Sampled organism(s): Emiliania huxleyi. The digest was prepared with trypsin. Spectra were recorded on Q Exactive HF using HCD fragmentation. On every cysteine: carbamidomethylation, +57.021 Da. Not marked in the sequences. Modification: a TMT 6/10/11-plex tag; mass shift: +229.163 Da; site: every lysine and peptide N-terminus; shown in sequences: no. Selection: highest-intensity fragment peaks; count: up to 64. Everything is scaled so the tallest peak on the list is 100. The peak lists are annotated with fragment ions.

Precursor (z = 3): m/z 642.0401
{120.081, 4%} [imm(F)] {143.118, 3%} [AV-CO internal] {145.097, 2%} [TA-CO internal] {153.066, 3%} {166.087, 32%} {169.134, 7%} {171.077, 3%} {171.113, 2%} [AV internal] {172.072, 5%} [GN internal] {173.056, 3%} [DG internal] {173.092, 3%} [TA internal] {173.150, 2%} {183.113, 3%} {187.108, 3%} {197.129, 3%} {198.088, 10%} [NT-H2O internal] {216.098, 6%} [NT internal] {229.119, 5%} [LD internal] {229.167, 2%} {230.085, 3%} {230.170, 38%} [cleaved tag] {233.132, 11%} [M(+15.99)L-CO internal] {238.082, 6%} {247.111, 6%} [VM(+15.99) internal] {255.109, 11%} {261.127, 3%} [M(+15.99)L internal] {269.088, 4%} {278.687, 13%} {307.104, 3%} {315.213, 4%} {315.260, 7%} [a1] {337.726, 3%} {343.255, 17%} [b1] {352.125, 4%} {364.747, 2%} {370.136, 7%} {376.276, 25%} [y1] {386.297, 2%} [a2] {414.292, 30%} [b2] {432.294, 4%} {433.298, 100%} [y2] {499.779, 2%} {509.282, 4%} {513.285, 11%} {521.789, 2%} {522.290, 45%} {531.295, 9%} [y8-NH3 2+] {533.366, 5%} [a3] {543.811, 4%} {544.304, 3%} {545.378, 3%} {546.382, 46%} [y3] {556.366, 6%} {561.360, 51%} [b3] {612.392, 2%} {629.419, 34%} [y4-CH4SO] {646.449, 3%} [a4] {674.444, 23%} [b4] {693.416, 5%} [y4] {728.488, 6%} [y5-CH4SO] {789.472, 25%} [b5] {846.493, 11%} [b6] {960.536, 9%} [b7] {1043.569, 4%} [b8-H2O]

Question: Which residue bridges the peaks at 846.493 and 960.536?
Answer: The step is 114.043; asparagine (N) has residue mass 114.043 and matches it.

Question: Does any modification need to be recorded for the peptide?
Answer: Yes (oxidation on M11).

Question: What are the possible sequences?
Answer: IAFLDGNTAVM(+15.99)LGK
Probability: 0.99
Alternatives: nothing close